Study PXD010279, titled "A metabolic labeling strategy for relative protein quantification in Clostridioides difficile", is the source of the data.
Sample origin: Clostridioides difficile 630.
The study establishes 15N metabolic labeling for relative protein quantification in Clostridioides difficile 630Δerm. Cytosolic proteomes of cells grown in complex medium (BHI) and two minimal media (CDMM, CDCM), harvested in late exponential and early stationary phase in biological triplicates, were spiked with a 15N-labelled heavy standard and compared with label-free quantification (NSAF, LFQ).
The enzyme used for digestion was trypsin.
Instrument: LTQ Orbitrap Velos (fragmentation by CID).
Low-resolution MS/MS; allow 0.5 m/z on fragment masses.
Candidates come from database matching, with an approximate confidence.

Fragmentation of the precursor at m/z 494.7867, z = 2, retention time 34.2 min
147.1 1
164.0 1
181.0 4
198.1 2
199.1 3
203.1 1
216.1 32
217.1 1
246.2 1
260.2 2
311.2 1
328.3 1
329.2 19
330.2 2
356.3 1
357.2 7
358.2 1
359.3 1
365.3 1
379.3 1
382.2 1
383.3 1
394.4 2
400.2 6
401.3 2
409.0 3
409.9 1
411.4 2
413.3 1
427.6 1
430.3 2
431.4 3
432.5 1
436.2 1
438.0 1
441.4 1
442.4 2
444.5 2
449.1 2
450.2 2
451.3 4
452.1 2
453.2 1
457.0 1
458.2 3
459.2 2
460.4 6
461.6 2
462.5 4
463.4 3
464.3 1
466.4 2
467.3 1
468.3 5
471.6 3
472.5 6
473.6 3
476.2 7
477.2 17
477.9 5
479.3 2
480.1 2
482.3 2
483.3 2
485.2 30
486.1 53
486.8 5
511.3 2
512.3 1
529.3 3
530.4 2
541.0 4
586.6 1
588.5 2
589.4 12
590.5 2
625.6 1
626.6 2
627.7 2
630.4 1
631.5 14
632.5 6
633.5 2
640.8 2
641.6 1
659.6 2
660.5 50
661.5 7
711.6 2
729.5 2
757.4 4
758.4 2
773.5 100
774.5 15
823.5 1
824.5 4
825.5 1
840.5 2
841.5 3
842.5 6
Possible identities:
  SQLAETVIK (prob. 0.99)
Share of listed intensity explained: 59%
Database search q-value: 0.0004
From protein: Arginine--tRNA ligase (argS, Q189Q7)
Observed mass: 987.559 Da
Matched peaks: 199.1 b2-NH3; 216.1 b2; 260.2 y2; 329.2 b3; 400.2 b4; 401.3 b4 13C; 442.4 y4-H2O; 460.4 y4; 461.6 y4 13C; 486.1 precursor-H2O²⁺; 529.3 b5; 589.4 y5; 590.5 y5 13C; 660.5 y6; 661.5 y6 13C; 729.5 b7; 773.5 y7; 774.5 y7 13C; 824.5 b8-H2O; 842.5 b8